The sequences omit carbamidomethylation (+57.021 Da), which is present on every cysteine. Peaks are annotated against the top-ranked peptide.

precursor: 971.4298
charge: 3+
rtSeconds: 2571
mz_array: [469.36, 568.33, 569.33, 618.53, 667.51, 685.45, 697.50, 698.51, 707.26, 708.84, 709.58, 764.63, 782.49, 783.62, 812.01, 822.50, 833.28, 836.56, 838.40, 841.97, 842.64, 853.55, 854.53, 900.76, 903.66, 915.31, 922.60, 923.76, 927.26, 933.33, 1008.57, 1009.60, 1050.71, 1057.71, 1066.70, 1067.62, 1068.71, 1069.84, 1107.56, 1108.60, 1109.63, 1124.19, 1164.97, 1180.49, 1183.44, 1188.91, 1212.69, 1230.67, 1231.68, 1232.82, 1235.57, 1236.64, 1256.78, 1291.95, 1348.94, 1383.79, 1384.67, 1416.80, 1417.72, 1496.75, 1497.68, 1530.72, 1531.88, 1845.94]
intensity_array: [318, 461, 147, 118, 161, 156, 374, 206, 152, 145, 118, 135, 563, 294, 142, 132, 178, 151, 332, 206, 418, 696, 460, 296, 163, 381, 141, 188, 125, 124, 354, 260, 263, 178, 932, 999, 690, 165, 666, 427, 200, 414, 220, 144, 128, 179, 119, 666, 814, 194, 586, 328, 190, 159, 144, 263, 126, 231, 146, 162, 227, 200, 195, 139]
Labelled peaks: 469.36 y4 | 568.33 y5 | 697.50 y6 | 853.55 y8 | 1067.62 y10 | 1230.67 y11 | 1416.80 y12 | 708.84 y12^2 | 1530.72 y13 | 903.66 y15^2 | 1256.78 y21^2 | 838.40 y21^3 | 667.51 b6 | 782.49 b7 | 1008.57 b9 | 1107.56 b10 | 1235.57 b11 | 618.53 b11^2 | 1496.75 b13 | 841.97 b14^2 | 1845.94 b15 | 923.76 b15^2 | 1383.79 b24^2 | 836.56 y8-17 | 1212.69 y11-18 | 569.33 y5+i | 698.51 y6+i | 783.62 b7+i | 854.53 y8+i | 1009.60 b9+i | 1068.71 y10+i | 1236.64 b11+i | 1417.72 y12+i | 1531.88 y13+i
Ranking:
1) VDVSHEDPEVQFNWYVDGVEVHNAK	99%
PTMs: none
Calculated monoisotopic mass: 2911.3413 Da
Mass error: -25.3 ppm
Matched intensity: 60%
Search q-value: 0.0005
Species: Homo sapiens
Order taken from the database: V1-S4, H5-E6, P8-E9, V16-D17, G18-V19, H22-A24

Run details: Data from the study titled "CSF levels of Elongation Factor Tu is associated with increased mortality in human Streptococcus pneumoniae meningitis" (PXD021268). Material from Homo sapiens was analysed. Experimental condition: material: cerebrospinal fluid; clinical group: pneumococcal meningitis; time: hospital admission, before antibiotics. Digested with trypsin. The fragmentation method was CID, and the measurements were made on LTQ Orbitrap. Fragment m/z values are accurate only to about 0.5.